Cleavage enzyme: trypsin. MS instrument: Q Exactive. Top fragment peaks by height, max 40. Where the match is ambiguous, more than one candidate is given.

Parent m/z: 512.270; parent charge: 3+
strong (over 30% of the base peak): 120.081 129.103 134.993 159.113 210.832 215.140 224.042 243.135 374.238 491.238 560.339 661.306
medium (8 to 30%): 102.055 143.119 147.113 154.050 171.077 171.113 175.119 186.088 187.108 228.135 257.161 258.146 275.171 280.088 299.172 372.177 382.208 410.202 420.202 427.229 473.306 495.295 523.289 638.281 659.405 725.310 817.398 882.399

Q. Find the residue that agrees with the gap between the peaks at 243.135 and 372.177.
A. Gap: 129.042 | Match: glutamate (E) | Residue mass: 129.043

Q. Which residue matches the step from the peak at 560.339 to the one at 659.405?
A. They sit 99.066 apart, and that matches valine (V) (residue mass 99.068).

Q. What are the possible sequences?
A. LEELFDEVSVVQK (prob. 99%)

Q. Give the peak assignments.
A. Imm-E (102.055); Imm-F (120.081); y1-H2O (129.103); y1 (147.113); a2 (215.140); b2 (243.135); y2-H2O (257.161); y2-NH3 (258.146); y2 (275.171); b3 (372.177); y3 (374.238); y4 (473.306); y5 (560.339); y6 (659.405)

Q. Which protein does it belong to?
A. Uncharacterized protein YbxB (ybxB, P37872), residues 177 to 189.

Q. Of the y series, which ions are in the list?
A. y1, y2, y3, y4, y5 and y6.

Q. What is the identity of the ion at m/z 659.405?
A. m/z 659.405 is identified as y6, representing the last 6 residues (VSVVQK), charge 1+.